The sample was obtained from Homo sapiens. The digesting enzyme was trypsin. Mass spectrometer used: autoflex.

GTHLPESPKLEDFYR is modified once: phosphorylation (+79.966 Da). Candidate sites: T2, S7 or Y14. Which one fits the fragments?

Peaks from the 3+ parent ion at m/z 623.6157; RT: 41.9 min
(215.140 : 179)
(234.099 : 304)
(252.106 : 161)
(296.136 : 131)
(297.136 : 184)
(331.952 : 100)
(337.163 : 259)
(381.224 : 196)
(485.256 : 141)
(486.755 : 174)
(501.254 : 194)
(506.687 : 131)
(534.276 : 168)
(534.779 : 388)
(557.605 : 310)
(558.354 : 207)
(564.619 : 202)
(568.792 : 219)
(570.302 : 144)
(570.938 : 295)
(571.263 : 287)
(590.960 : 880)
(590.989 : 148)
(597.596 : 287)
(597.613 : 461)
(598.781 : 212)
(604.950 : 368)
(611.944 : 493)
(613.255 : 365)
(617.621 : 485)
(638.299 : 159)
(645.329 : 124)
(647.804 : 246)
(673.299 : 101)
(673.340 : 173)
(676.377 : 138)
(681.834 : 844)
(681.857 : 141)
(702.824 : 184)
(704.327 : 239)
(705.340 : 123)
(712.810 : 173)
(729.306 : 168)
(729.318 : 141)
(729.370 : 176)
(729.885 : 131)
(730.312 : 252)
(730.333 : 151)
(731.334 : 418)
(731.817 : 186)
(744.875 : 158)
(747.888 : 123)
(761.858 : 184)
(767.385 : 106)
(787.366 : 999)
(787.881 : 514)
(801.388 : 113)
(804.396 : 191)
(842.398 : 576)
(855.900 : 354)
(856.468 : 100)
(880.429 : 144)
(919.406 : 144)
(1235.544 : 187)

The fragment evidence, b3 at 296.136, y12++ at 787.366 and y13++ at 855.900, agrees with S7 but not with T2. The site that agrees with y3 at 485.256, y8++ at 534.276 and y6 at 842.398 is S7 and not Y14. The site is S7, that is, GTHLPES[Phospho]PKLEDFYR.

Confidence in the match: 99%
Matched peaks:
485.256 → y3
729.318 → y5
842.398 → y6
534.276 → y8++
787.366 → y12++
855.900 → y13++
296.136 → b3
568.792 → y9-H3PO4++
673.299 → y10-H2O++
681.834 → y11-H3PO4++
704.327 → b7-H3PO4
801.388 → b8-H3PO4
590.960 → prec-H3PO4+++
617.621 → prec-H2O+++